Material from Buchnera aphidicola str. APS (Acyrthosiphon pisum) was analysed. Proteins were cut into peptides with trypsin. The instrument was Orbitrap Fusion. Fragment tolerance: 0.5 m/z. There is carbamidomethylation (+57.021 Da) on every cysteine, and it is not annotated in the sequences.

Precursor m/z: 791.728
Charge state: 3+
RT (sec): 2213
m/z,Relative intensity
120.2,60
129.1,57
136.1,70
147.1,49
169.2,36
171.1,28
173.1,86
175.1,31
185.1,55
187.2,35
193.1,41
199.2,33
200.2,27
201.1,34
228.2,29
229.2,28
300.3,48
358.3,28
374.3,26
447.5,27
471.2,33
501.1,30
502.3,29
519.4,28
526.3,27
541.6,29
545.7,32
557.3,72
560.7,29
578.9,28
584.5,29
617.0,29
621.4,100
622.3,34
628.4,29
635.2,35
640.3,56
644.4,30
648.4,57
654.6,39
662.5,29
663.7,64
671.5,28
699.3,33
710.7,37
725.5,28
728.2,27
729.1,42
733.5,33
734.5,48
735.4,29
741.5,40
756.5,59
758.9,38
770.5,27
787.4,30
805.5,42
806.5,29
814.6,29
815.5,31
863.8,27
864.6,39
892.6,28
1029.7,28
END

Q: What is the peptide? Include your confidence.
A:
  KGDVLADGPSTDLGELALGQNM[+15.9949]R, very high, 99%

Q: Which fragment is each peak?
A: y1 = 175.1; y5 = 621.4; y6 = 734.5; y7 = 805.5; b6 = 584.5; b7 = 699.3; b8 = 756.5; b12(2+) = 578.9; b13(2+) = 635.2; b14(2+) = 663.7; y7-H2O = 787.4; a7 = 671.5; y5 isotope = 622.3; y6 isotope = 735.4

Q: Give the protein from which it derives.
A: DNA-directed RNA polymerase subunit beta (rpoB, P57146), residues 779 to 801.

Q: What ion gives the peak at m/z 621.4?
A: It is y5 at m/z 621.4: the last 5 residues (GQNMR), charge 1+.